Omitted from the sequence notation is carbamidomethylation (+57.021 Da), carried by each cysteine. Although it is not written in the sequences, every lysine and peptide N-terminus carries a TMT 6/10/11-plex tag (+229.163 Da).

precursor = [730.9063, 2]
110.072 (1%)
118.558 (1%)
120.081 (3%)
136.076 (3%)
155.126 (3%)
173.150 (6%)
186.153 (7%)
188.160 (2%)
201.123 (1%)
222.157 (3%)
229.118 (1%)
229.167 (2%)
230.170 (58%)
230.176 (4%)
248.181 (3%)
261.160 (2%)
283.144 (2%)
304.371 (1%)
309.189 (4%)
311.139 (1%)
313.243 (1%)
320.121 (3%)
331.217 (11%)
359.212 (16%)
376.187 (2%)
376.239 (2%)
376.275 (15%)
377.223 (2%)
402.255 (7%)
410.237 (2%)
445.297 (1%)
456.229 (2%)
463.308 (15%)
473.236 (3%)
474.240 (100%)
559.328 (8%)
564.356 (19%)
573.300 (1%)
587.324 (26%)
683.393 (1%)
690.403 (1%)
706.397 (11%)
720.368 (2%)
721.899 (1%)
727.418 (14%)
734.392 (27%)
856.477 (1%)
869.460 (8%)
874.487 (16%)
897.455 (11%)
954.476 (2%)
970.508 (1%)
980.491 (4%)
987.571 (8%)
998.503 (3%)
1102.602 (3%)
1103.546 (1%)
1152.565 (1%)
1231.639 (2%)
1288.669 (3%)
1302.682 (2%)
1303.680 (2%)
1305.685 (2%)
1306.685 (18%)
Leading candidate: EDIFYTSK
Reliability: 99%
Modifications: only the fixed ones; Calculated mass: 1459.7964 Da; Error: +1.1 ppm; Share of listed intensity explained: 80%; Neutral mass: 1459.798 Da; Residues whose order the peaks leave open: none
Peaks accounted for:
120.081  F immonium
136.076  Y immonium
201.123  int(DI-CO)
229.118  int(DI)
230.170  tag ion
261.160  int(IF)
283.144  int(FY-CO)
311.139  int(FY)
331.217  a1
359.212  b1
376.187  int(DIF)
376.275  y1
445.297  y2-H2O
456.229  b2-H2O
463.308  y2
474.240  b2
559.328  a3
564.356  y3
587.324  b3
706.397  a4
721.899  precursor-H2O^2
727.418  y4
734.392  b4
856.477  y5-H2O
869.460  a5
874.487  y5
897.455  b5
970.508  a6
980.491  b6-H2O
987.571  y6
998.503  b6
1102.602  y7

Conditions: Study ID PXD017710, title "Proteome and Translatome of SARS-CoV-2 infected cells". Origin (species): Homo sapiens. The sample: run type: fraction series; material: cells; fraction: 4. Proteins were proteolysed with trypsin. Instrument: Q Exactive HF; fragmentation: HCD.